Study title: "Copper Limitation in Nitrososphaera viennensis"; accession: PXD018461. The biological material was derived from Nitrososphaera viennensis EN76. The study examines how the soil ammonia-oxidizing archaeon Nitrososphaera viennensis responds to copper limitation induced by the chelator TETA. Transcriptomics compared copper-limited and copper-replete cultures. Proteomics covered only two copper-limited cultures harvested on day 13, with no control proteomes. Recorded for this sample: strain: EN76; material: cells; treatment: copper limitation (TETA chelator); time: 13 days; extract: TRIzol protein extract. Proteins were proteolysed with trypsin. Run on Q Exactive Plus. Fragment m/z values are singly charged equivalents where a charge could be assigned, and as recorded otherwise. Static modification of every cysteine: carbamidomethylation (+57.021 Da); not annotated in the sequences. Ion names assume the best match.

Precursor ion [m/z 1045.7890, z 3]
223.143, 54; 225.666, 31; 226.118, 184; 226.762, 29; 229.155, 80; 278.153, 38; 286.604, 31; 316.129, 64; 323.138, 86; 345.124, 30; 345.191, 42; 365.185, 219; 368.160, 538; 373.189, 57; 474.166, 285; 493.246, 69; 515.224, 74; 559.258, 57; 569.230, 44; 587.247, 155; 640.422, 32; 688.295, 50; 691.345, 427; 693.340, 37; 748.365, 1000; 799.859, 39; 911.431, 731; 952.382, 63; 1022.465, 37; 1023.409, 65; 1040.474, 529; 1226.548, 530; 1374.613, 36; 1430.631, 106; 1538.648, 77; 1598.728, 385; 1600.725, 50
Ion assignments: [(278.15, "y2+ +MK"), (365.19, "y3+ +S"), (493.25, "y5+ +GA"), (691.35, "y7+ +PT"), (748.37, "y8+ +G"), (911.43, "y9+ +Y"), (1040.47, "y10+ +E"), (1226.55, "y11+ +W"), (1430.63, "y13+ +GF"), (1598.73, "y15+ +PA"), (799.86, "y15++"), (368.16, "b3+ +GFY"), (515.22, "b4+ +F"), (1022.47, "y10-H2O+"), (226.12, "int(PAG)"), (316.13, "int(WE)"), (345.12, "int(PSC)"), (373.19, "int(PAGF)"), (474.17, "int(PSCE)"), (587.25, "int(PSCEI)")]
Ranked matches:
1. GFYFPSCEIYSDAPAGFWEYGPTGASMK (90%)
Modified residues: only the fixed ones; Formula: C146H195N31O43S2; Calculated mass: 3134.3466 Da; Mass error: -0.5 ppm; Intensity explained: 86%; Cleavages seen: 12 of 27; From protein: glycine--tRNA ligase (glyS, A0A060HNI3); Organism: Nitrososphaera viennensis